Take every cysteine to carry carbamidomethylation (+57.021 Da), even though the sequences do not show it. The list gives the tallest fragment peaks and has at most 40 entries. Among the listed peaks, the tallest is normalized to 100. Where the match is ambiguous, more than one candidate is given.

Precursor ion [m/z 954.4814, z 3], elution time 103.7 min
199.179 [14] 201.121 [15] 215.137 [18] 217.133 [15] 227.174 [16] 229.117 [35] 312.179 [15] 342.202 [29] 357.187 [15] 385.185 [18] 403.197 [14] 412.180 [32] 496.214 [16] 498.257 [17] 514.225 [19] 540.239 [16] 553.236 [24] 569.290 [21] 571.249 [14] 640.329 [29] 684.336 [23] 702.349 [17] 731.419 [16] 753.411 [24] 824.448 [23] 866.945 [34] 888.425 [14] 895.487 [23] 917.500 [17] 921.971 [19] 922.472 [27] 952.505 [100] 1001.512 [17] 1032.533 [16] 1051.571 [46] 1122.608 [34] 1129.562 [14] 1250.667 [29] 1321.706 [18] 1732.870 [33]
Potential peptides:
1) EGPFTGLWIQPAAGDAGAAVGAALAAWHR: 99%
Elemental formula: C131H193N37O36; Calculated monoisotopic mass: 2860.4409 Da; Precursor mass error: -6.5 ppm; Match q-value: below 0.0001; From protein: Carbamoyltransferase (NITMOv2_0344, A0A0K2G849); Organism: Nitrospira moscoviensis; Observed mass: 2860.422 Da
Peak identities: 312.18 -> y2; 403.20 -> internal GPFT; 412.18 -> internal PAAGD; 498.26 -> y3; 514.23 -> b5-H2O; 569.29 -> y4; 571.25 -> b6-H2O; 640.33 -> y5; 684.34 -> b7-H2O; 702.35 -> b7; 753.41 -> y6; 824.45 -> y7; 866.95 -> y19++; 888.43 -> b8; 895.49 -> y8; 921.97 -> y20-H2O++; 922.47 -> y20-NH3++; 952.51 -> y9; 1001.51 -> b9; 1051.57 -> y10; 1122.61 -> y11; 1129.56 -> b10; 1250.67 -> y13; 1321.71 -> y14; 1732.87 -> y19

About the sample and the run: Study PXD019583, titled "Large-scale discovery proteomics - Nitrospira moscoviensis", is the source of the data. Source species: Nitrospira moscoviensis. Conditions of this sample: run type: fraction series; strain: M-1; genome: NZ_CP011801.1; material: cells; medium: NOB mineral salts medium with nitrite; setting: membrane bioreactor, steady state; extract: soluble protein fraction, high pH reversed-phase fractionated; fraction: high pH fraction 8. The enzyme used for digestion was trypsin. Spectra from Q Exactive.